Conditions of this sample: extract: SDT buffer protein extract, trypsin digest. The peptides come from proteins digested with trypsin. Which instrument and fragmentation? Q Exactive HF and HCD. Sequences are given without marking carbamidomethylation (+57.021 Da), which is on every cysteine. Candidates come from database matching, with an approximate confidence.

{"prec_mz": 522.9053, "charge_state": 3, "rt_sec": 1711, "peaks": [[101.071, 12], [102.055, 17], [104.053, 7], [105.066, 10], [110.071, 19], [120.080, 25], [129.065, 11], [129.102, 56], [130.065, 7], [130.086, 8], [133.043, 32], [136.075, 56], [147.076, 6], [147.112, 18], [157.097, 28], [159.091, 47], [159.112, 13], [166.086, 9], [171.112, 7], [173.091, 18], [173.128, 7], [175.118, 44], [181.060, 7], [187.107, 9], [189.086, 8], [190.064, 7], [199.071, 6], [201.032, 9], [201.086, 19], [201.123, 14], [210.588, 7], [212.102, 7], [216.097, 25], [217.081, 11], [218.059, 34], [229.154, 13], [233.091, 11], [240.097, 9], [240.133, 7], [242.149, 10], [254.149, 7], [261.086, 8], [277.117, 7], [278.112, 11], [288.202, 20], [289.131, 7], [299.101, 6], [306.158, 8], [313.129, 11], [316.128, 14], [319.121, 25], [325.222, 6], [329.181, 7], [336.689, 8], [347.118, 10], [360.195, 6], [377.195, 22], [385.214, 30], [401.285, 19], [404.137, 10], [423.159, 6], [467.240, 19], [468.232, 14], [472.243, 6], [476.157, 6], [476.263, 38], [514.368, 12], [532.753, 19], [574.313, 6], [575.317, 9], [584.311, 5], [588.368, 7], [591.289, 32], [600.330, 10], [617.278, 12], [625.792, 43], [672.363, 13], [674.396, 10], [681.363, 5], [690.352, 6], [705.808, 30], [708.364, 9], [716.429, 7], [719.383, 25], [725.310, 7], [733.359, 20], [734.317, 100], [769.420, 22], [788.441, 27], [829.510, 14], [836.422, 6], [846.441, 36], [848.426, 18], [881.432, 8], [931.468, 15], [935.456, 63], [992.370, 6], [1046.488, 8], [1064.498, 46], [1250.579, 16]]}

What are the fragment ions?
175.118 y1 +R | 306.158 y2 +M | 377.195 y3 +A | 476.263 y4 +V | 591.289 y5 +D | 719.383 y6 +K | 360.195 y6 2+ | 848.426 y7 +E | 935.456 y8 +S | 468.232 y8 2+ | 1064.498 y9 +E | 532.753 y9 2+ | 1250.579 y10 +W | 625.792 y10 2+ | 705.808 y11 2+ +C | 734.317 y12 2+ +G | 157.097 b2 +VG | 1046.488 y9-H2O | 617.278 y10-NH3 2+ | 725.310 y12-H2O 2+ | 129.102 a2 | 289.131 a3 | 171.112 int VA | 189.086 int ES-CO | 190.064 int GC-CO | 199.071 int ES-H2O | 217.081 int ES | 218.059 int GC | 316.128 int WE | 319.121 int CW-CO | 347.118 int CW | 404.137 int GCW | 476.157 int CWE | 102.055 imm. E | 104.053 imm. M | 133.043 imm. C(cam) | 159.091 imm. W

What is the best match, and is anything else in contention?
{"VGCWESEKDVAMR": "almost certain"}

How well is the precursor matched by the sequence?
Error in ppm: -1.6 (calculated m/z 522.9062).

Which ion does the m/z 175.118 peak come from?
Peak at m/z 175.118, assigned y1: the last residue (R), charge 1+.